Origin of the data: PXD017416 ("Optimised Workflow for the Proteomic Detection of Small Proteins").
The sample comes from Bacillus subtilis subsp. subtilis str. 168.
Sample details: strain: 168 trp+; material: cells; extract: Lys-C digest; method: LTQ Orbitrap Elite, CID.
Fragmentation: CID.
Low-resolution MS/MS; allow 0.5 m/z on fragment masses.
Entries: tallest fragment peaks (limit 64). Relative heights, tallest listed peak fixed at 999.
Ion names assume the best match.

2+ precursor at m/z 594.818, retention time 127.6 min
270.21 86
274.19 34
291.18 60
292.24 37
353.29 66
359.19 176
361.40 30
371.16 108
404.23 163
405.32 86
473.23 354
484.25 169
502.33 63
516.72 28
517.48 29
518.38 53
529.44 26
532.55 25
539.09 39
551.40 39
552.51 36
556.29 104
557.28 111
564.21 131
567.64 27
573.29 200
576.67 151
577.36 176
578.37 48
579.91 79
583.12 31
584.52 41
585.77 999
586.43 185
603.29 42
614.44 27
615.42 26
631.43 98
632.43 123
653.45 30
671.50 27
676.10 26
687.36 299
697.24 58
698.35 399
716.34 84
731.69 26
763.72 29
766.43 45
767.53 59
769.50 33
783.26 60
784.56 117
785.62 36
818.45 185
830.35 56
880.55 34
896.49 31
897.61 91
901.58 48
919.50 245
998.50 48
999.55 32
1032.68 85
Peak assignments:
mz,ion
585.77,p-H2O++
698.35,b6-H2O
473.23,y4
687.36,y6
919.50,y8
818.45,y7
359.19,y3
484.25,b4-H2O
371.16,b3
270.21,b2
1032.68,y9
716.34,b6
353.29,b3-H2O
502.33,b4
603.29,b5
Top candidate: [Carbamyl]-ILTMTINPDK
Probability: 0.90
Alternative assignments: none
Theoretical neutral mass: 1187.6220 Da | Protein match: Polyribonucleotide nucleotidyltransferase (pnp, P50849) | Position in protein: 556-565 | Taxon: Bacillus subtilis | Measured neutral mass: 1187.621 Da | Order not fixed by the main ion series: P8-K10